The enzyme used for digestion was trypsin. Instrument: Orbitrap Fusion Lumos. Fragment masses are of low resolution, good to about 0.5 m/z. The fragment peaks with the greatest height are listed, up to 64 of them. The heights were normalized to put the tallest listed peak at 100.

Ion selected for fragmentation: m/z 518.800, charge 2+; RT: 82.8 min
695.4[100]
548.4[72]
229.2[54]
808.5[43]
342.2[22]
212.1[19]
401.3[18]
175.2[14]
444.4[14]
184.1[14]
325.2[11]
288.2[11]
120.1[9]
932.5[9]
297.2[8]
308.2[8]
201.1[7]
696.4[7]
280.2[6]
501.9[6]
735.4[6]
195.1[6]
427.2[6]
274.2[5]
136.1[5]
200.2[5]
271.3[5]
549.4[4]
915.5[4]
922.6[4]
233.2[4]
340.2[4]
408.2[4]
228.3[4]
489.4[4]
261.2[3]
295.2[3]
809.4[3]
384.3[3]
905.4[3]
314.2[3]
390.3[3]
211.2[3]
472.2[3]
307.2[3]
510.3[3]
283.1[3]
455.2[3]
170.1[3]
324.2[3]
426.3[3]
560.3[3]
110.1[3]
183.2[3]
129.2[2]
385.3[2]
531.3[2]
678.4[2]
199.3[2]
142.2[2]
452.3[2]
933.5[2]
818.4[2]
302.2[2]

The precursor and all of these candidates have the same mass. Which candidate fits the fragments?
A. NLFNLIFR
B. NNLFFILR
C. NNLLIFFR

Which one? B, NNLFFILR. Per candidate, the matched b and y ions number 6 for A, 10 for B and 7 for C.

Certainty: very high
Fragment annotation: 175.2 is y1; 288.2 is y2; 401.3 is y3; 548.4 is y4; 695.4 is y5; 808.5 is y6; 922.6 is y7; 229.2 is b2; 342.2 is b3; 489.4 is b4; 271.3 is y2-NH3; 384.3 is y3-NH3; 531.3 is y4-NH3; 678.4 is y5-NH3; 212.1 is b2-NH3; 324.2 is b3-H2O; 325.2 is b3-NH3; 472.2 is b4-NH3; 201.1 is a2; 314.2 is a3; 120.1 is Imm-F; 549.4 is y4+i; 696.4 is y5+i; 809.4 is y6+i